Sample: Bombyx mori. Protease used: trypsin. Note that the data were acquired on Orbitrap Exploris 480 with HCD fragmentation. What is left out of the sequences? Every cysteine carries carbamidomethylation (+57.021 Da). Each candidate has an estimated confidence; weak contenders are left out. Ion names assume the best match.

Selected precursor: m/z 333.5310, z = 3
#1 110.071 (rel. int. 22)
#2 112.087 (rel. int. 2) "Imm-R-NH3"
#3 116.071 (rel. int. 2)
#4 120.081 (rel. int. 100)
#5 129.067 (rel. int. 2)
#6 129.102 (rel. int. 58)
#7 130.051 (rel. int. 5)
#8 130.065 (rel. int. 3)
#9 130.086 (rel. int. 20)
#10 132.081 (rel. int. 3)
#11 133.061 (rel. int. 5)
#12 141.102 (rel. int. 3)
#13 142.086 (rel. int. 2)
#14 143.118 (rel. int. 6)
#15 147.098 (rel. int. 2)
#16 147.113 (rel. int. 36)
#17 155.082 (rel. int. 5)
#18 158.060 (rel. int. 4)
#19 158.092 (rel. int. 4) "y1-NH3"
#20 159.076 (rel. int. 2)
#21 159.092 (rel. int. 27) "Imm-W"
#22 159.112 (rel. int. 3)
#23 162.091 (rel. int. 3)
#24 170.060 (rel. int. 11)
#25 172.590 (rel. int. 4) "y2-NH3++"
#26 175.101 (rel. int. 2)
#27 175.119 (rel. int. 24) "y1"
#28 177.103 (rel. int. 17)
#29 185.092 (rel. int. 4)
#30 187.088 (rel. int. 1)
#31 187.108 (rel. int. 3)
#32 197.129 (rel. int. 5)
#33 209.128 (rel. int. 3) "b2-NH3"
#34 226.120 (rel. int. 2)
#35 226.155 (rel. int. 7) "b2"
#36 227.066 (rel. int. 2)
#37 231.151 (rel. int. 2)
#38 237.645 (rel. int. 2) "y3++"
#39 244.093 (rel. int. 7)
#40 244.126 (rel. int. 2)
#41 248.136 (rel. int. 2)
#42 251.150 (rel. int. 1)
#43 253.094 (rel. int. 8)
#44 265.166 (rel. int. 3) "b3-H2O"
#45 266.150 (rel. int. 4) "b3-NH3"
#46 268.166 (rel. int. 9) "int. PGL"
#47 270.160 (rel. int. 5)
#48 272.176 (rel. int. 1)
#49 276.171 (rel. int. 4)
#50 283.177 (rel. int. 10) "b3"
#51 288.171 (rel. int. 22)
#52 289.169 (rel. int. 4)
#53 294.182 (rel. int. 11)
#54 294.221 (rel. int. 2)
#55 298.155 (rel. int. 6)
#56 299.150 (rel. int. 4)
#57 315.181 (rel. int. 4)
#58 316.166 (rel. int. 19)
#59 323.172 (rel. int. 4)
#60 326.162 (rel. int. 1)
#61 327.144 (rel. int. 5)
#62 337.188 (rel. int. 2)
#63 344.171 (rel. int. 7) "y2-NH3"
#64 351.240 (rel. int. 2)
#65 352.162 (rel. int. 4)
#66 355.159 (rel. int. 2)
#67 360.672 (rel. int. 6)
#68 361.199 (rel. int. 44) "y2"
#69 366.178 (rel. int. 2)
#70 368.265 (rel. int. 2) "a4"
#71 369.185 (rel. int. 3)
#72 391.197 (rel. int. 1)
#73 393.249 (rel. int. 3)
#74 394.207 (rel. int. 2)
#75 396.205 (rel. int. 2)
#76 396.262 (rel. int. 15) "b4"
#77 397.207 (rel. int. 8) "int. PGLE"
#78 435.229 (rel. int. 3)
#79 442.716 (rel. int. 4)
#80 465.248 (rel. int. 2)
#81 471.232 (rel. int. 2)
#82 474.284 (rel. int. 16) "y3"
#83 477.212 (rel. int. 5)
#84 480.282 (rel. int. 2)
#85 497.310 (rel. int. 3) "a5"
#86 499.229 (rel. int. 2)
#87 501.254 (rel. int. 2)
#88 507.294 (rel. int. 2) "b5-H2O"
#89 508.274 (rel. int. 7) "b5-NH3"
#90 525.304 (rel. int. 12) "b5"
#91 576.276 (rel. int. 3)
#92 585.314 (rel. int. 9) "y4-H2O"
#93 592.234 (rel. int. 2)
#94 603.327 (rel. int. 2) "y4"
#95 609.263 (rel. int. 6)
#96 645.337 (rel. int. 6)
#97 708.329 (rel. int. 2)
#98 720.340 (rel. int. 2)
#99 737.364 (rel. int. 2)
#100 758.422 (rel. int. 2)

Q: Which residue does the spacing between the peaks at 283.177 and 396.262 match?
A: Spacing 113.085 -> leucine or isoleucine (L/I), residue mass 113.084.

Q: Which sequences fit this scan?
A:
1) KPGLEIWR: near certain
Another precursor seems to contribute: GFKDQIHDVFK/4 at m/z 334.18, with y1 147.113, y2 294.182, y3 393.249, b5 576.276, y5 645.337, y6 758.422